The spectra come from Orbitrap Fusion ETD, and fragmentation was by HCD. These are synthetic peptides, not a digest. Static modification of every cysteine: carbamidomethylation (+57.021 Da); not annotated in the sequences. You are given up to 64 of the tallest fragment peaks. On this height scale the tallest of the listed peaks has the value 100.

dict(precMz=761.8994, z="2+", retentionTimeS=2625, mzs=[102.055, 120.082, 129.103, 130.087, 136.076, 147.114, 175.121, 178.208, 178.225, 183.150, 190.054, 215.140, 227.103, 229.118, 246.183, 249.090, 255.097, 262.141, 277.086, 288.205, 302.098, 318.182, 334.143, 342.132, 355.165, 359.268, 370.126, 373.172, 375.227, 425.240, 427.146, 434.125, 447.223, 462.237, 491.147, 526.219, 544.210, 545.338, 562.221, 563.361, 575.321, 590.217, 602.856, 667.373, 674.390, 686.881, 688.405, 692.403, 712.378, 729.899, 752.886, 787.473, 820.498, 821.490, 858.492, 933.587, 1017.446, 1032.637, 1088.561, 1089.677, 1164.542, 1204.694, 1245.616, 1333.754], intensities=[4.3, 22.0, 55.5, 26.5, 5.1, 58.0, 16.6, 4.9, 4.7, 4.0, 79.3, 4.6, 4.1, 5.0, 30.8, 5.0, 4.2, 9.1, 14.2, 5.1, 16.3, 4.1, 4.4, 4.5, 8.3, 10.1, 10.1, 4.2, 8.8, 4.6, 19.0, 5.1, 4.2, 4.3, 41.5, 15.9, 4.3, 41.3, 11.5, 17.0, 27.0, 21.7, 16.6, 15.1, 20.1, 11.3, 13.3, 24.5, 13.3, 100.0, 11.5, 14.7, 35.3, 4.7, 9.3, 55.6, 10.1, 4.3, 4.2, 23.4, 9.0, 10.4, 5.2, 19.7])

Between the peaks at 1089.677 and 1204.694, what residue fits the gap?
They sit 115.017 apart, and that matches aspartate (D) (residue mass 115.027).

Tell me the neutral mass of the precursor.
1521.784 Da, obtained as 2 × (m/z − 1.00728).

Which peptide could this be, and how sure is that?
(ac)-M(ox)EDGVLKEGFLVK
Posterior probability: 0.99

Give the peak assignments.
Imm-E at 102.055, Imm-F at 120.082, y1-H2O at 129.103, y1-NH3 at 130.087, y1 at 147.114, b1 at 190.054, y2 at 246.183, b2-CH4SO at 255.097, int EDG at 302.098, int GFL at 318.182, int EGF at 334.143, y3 at 359.268, b3-CH4SO at 370.126, b4-CH4SO at 427.146, b3 at 434.125, int EGFL at 447.223, int KEGF at 462.237, b4 at 491.147, b5-CH4SO at 526.219, y10(2+) at 545.338, a5 at 562.221, y5 at 563.361, b5 at 590.217, y11(2+) at 602.856, y12(2+) at 667.373, y6-H2O at 674.390, y6 at 692.403, parent-CH4SO(2+) at 729.899, parent-H2O(2+) at 752.886, y7 at 820.498, y7 isotope at 821.490, y8 at 933.587, b9 at 1017.446, y9 at 1032.637, y10 at 1089.677, b10 at 1164.542, y11 at 1204.694, y12 at 1333.754